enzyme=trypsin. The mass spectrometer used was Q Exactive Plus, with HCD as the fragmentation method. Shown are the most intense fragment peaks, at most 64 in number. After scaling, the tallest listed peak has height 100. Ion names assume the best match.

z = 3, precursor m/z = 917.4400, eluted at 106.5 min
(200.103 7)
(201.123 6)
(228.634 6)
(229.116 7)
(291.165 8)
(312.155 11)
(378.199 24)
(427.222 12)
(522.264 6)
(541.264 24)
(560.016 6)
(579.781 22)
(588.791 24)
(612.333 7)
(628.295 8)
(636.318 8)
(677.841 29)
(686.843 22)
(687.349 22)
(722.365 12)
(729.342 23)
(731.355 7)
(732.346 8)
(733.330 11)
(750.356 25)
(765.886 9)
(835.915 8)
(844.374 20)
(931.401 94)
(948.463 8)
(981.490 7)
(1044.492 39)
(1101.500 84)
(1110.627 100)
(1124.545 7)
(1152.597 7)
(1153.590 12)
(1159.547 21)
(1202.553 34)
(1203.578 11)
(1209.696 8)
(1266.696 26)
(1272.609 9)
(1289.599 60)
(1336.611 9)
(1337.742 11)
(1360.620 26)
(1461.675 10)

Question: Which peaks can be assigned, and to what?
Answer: 291.165 -> y(3) | 378.199 -> y(4) | 541.264 -> y(5) | 628.295 -> y(6) | 729.342 -> y(7) | 844.374 -> y(8) | 931.401 -> y(9) | 1044.492 -> y(10) | 1101.500 -> y(11) | 1202.553 -> y(12) | 1289.599 -> y(13) | 1360.620 -> y(14) | 1461.675 -> y(15) | 200.103 -> b(2) | 750.356 -> b(7) | 948.463 -> b(9) | 588.791 -> b(11)²⁺ | 1203.578 -> y(24)-NH3²⁺ | 732.346 -> b(7)-H2O | 733.330 -> b(7)-NH3 | 522.264 -> b(10)-H2O²⁺ | 1159.547 -> b(11)-NH3 | 579.781 -> b(11)-H2O²⁺ | 1272.609 -> b(12)-NH3 | 636.318 -> b(12)-H2O²⁺ | 686.843 -> b(13)-H2O²⁺ | 687.349 -> b(13)-NH3²⁺ | 722.365 -> b(14)-H2O²⁺ | 765.886 -> b(15)-H2O²⁺ | 201.123 -> internal IS | 229.116 -> internal LD | 427.222 -> internal PTLD

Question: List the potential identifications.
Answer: QAQDGHLPTLDLTASTGISDTSYSGSK, almost certain

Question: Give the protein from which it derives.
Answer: Outer membrane protein TolC (tolC, P02930, Escherichia coli), residues 261 to 287.